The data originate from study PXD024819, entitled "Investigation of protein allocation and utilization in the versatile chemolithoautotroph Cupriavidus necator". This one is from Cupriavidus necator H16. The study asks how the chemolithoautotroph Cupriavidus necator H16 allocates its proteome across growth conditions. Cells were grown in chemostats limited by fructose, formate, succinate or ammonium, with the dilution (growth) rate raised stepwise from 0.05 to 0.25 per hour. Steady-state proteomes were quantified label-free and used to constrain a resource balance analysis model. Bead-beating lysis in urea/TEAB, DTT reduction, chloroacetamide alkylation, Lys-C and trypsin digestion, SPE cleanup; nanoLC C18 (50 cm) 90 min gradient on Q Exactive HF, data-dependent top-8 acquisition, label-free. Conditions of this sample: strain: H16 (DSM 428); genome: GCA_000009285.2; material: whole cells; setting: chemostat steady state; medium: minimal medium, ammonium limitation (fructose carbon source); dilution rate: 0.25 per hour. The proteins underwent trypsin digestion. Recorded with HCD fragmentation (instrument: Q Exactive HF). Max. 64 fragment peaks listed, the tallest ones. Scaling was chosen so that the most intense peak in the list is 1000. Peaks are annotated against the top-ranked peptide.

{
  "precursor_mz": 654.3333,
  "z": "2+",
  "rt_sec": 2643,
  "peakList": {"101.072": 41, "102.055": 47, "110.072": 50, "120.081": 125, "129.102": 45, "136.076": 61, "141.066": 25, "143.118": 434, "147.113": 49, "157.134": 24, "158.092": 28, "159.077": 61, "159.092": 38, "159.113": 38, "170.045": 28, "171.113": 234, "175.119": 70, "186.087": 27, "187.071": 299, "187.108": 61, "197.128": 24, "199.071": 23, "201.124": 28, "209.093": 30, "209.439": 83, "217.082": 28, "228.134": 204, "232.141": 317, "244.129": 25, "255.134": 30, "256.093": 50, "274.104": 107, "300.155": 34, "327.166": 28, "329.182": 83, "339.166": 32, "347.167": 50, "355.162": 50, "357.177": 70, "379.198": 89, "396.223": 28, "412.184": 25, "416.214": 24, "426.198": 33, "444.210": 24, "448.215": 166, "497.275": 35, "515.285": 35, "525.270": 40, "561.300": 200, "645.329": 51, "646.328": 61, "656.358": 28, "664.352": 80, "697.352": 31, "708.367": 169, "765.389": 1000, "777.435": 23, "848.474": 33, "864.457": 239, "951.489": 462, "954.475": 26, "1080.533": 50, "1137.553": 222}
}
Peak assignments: 175.119 -> y1, 232.141 -> y2, 347.167 -> y3, 448.215 -> y4, 561.300 -> y5, 708.367 -> y6, 765.389 -> y7, 864.457 -> y8, 951.489 -> y9, 1080.533 -> y10, 1137.553 -> y11, 171.113 -> b2, 228.134 -> b3, 357.177 -> b4, 444.210 -> b5, 158.092 -> y1-NH3, 339.166 -> b4-H2O, 426.198 -> b5-H2O, 525.270 -> b6-H2O, 143.118 -> a2, 329.182 -> a4, 416.214 -> a5, 645.329 -> precursor-H2O++, 159.077 -> int GE-CO, 159.113 -> int SV-CO, 187.071 -> int GE, 187.108 -> int SV, 199.071 -> int ES-H2O, 217.082 -> int ES, 244.129 -> int SVG, 256.093 -> int GES-H2O, 274.104 -> int GES, 300.155 -> int LGE, 102.055 -> imm(E), 120.081 -> imm(F)
Candidate sequences:
  GLGESVGFITDGR (prob. 0.99)
Precursor mass error: +0.2 ppm
Protein match: Dihydroxy-acid dehydratase (ilvD, Q0K7F8)
Taxon: Cupriavidus necator